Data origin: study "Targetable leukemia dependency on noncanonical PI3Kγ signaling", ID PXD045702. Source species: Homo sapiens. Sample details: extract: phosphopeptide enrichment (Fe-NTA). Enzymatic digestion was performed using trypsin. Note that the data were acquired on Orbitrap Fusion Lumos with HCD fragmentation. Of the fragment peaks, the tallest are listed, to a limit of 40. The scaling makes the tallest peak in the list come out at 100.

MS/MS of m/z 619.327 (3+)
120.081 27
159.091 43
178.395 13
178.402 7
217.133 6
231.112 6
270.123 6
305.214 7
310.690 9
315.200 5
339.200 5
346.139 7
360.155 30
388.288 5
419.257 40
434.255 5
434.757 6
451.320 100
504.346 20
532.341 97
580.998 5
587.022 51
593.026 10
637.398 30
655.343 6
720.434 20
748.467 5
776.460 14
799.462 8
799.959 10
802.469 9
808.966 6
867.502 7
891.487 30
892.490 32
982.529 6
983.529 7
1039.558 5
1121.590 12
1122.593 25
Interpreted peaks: 451.320 = y(1) +K(+304.21); 637.398 = y(2) +W; 419.257 = b(1) +(+304.21)-N; 532.341 = b(2) +L; 776.460 = b(4) +PF; 891.487 = b(5) +D; 310.690 = y(2)-NH3^2; 720.434 = y(3)-H3PO4; 867.502 = y(4)-H3PO4; 434.255 = y(4)-H3PO4^2; 982.529 = y(5)-H3PO4; 1121.590 = b(7)-H3PO4; 504.346 = a(2); 748.467 = a(4); 360.155 = int. PFD; 120.081 = imm F; 159.091 = imm W; 305.214 = intact tag; 892.490 = b(5) isotope
Top candidate: (+304.21)-NLPFDFT(+79.97)WK(+304.21)
Chance of being right: 0.99
Mods: a TMTpro tag on the N-terminus, phosphorylation on T7 and a TMTpro tag on K9 | Chemical formula: C74[13C]14H129N14[15N]4O23P | Intensity explained: 72% | Cleavages seen: 6 of 8 | Protein match: Heterogeneous nuclear ribonucleoprotein M (HNRNPM, P52272) | Organism: Homo sapiens | Order not shown by the fragments: P3-F4, F6-T7